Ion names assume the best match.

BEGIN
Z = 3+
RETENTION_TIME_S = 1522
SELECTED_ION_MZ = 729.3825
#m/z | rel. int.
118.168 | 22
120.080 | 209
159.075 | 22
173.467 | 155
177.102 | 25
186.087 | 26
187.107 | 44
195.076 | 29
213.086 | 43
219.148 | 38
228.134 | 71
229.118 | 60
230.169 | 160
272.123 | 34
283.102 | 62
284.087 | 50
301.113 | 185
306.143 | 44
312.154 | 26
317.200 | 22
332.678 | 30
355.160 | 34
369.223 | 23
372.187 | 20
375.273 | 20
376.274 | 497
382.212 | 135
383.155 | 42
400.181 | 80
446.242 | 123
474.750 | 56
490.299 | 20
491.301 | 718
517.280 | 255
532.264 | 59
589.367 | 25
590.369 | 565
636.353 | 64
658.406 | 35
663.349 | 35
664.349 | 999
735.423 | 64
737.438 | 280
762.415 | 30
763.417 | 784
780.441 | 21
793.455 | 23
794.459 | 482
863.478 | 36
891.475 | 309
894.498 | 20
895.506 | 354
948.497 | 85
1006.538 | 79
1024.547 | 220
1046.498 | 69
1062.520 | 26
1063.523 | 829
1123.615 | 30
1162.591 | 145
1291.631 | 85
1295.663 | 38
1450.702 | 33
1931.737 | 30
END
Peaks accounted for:
y1 +K(+229.16)	376.274
y2 +D	491.301
y3 +V	590.369
y4 +F	737.438
y4++	369.223
y5 +G	794.459
y6 +T	895.506
y7 +E	1024.547
y8 +V	1123.615
y10 +GD	1295.663
b1 +(+229.16)-S	317.200
b2 +E	446.242
b3 +A	517.280
b4 +F	664.349
b5 +V	763.417
b6 +Q	891.475
b7 +G	948.497
b8 +D	1063.523
b9 +V	1162.591
b10 +E	1291.631
y7-H2O	1006.538
b8-NH3	1046.498
a4	636.353
a5	735.423
a6	863.478
internal TG	159.075
internal QG	186.087
internal VQ	228.134
internal VE	229.118
internal GDV	272.123
internal QGD	301.113
internal TGF	306.143
internal VQGD	400.181
imm. F	120.080
tag ion	230.169
Plausible peptides: {"(+229.16)-SEAFVQGDVETGFVDK(+229.16)": "high, 99%"}
Elemental formula: C92[13C]8H154N20[15N]2O32 | Theoretical neutral mass: 2185.1309 Da | Bond coverage: 15 of 15 | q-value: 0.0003 | Protein: Acetyl-CoA hydrolase (CTHT_0015140, G0S1X1) | Position in protein: 1129-1144 | Measured neutral mass: 2185.126 Da | Residues whose order the peaks leave open: none

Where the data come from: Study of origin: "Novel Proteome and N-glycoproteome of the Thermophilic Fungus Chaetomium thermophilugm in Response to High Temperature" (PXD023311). Sample organism: Thermochaetoides thermophila. The sample: strain: CGMCC 3.17990; material: mycelium; medium: CCM medium; time: 3 days growth; temperature: 30, 50 and 55 °C mixed in one TMT set; fraction: 8. Peptides were produced with trypsin as the protease. Instrument: Q Exactive Plus (fragmentation by HCD).